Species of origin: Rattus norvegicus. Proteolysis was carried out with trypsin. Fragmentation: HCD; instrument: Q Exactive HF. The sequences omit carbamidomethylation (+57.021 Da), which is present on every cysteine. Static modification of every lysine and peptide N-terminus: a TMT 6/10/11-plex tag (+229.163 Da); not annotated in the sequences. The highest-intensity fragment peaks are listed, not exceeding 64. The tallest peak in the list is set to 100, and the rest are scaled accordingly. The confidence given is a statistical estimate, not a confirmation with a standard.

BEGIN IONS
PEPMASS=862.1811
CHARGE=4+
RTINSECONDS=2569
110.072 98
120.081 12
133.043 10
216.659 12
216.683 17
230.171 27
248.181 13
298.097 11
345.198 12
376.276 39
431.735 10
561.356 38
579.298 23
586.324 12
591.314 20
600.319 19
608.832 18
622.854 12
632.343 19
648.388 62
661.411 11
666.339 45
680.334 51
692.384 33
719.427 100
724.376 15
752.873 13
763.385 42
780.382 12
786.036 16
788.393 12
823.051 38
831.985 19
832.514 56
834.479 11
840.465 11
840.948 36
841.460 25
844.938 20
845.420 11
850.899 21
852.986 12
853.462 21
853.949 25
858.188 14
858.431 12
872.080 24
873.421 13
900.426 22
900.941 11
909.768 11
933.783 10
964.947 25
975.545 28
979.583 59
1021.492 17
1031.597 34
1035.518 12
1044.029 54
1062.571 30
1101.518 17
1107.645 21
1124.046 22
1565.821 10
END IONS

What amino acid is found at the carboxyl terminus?
The residue is lysine (K).

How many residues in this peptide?
Residues: 26.

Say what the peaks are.
* 376.276 = y1 +K
* 561.356 = y3 +GQ
* 648.388 = y4 +S
* 719.427 = y5 +A
* 832.514 = y6 +I
* 979.583 = y7 +F
* 1107.645 = y8 +Q
* 622.854 = y9(2+) +H
* 1044.029 = y16(2+)
* 1124.046 = y17(2+) +C
* 632.343 = b4
* 763.385 = b5 +M
* 975.545 = b7 +VL
* 1062.571 = b8 +S
* 600.319 = b9(2+) +H
* 680.334 = b10(2+) +C
* 850.899 = b13(2+) +PED
* 900.426 = b14(2+) +V
* 964.947 = b15(2+) +E
* 1021.492 = b16(2+) +L
* 1101.518 = b17(2+) +C
* 823.051 = b19(3+) +HQ
* 872.080 = b20(3+) +F
* 909.768 = b21(3+) +I
* 1035.518 = y16-17(2+)
* 591.314 = b9-18(2+)
* 298.097 = internal-HC
* 110.072 = imm(H)
* 120.081 = imm(F)
* 133.043 = imm(C(cam))
* 230.171 = intact tag

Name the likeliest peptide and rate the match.
ATTEMVLSHCPEDVELCHQFIASGQK (99%)

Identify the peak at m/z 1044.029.
You are looking at y16(2+) at m/z 1044.029, which corresponds to the last 16 residues (PEDVELCHQFIASGQK), charge 2+.

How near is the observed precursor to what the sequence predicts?
Calculated m/z 862.1793 implies an error of +2.1 ppm.

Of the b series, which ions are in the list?
b4, b5, b7, b8, b9, b10, b13, b14, b15, b16, b17, b19, b20 and b21.